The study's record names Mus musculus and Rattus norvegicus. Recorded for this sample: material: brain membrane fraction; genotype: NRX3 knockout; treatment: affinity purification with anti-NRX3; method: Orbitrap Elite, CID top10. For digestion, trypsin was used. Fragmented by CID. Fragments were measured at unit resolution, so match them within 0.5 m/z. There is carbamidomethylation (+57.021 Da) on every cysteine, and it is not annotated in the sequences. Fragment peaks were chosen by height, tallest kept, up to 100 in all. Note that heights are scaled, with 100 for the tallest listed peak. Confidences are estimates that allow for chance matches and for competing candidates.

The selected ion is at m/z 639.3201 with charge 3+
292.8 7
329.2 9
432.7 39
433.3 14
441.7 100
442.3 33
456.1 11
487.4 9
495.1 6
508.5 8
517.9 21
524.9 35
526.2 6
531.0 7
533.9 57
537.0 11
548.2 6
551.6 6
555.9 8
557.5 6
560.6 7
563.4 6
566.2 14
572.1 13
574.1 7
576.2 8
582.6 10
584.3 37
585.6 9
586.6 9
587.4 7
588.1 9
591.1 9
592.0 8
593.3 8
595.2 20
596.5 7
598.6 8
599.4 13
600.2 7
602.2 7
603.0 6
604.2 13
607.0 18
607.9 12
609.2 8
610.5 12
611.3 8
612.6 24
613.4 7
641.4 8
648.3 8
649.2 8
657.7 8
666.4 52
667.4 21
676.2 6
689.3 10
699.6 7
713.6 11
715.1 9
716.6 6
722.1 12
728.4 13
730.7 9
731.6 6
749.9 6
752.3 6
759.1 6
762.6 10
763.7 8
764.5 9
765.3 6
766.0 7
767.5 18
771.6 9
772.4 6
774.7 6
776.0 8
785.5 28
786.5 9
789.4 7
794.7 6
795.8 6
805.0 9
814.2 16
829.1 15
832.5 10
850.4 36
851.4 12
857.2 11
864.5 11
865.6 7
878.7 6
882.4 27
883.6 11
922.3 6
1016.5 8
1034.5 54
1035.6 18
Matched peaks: y3 +GPR (329.2) | y5 +SA (487.4) | y6 +P (584.3) | y7 +G (641.4) | y8 +S (728.4) | y9 +G (785.5) | y10^2 +P (441.7) | y12^2 +PS (533.9) | b7 (666.4) | b9 +PS (850.4) | b11 +PS (1034.5) | b11^2 (517.9) | y12-18^2 (524.9) | b7-18 (648.3) | b11-18 (1016.5) | b7+i (667.4) | y9+i (786.5) | b9+i (851.4) | b11+i (1035.6)
Leading candidate: SPSPSPLPSPSPGSGPSAGPR
ID confidence: confident
Close rivals: nothing close
Theoretical neutral mass: 1914.9436 Da; Precursor mass error: -2.7 ppm; Bonds covered: 9 of 20; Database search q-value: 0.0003; Observed mass: 1914.938 Da; Order not fixed by the main ion series: S1-L7, P8-S9, P10-S11, S17-A18, G19-R21